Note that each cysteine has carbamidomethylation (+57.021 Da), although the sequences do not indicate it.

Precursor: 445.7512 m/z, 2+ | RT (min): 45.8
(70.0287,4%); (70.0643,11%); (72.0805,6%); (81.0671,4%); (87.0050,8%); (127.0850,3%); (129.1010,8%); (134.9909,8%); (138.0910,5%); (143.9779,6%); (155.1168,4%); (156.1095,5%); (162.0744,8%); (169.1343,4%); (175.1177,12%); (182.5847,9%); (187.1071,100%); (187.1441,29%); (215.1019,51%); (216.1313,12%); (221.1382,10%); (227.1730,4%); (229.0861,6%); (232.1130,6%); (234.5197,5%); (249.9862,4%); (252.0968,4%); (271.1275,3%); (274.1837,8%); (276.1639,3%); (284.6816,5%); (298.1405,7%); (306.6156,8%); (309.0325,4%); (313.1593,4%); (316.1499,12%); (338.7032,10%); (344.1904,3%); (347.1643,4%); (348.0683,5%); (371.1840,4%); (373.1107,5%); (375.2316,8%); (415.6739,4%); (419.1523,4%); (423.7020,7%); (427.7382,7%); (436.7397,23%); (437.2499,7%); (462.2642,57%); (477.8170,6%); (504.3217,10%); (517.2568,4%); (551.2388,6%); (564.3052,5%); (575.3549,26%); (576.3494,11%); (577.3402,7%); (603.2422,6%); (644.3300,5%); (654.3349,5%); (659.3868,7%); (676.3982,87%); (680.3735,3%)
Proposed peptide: DVTLSSLR
ID confidence: 99%
Modified residues: none
Chemical formula: C37H67N11O14
Intensity explained: 55%
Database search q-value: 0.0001
Protein: ABC transporter ATP-binding protein (mdlB, I3R1V2)
Location: 449-456
Taxon: Haloferax mediterranei
Neutral mass: 889.488 Da
Ion assignments:
175.1177,y1+
375.2316,y3+
462.2642,y4+
575.3549,y5+
676.3982,y6+
338.7032,y6++
215.1019,b2+
316.1499,b3+
298.1405,b3-H2O+
187.1071,a2+
436.7397,parent-H2O++
72.0805,V immonium

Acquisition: Source species: Haloferax mediterranei ATCC 33500. Recorded for this sample: strain: R-4 (ATCC 33500); material: membrane fraction (detergent micelles); genotype: wild type; treatment: anaerobic with 50 mM nitrate (denitrifying); time: 6 days anaerobic incubation; medium: 20% salt water with 0.5% yeast extract; extract: Triton X-100 solubilised membrane proteins; method: reversed-phase peptide LC, positive ESI QTOF, Auto MS/MS. Proteolysis: trypsin. MS/MS fragmentation: CID.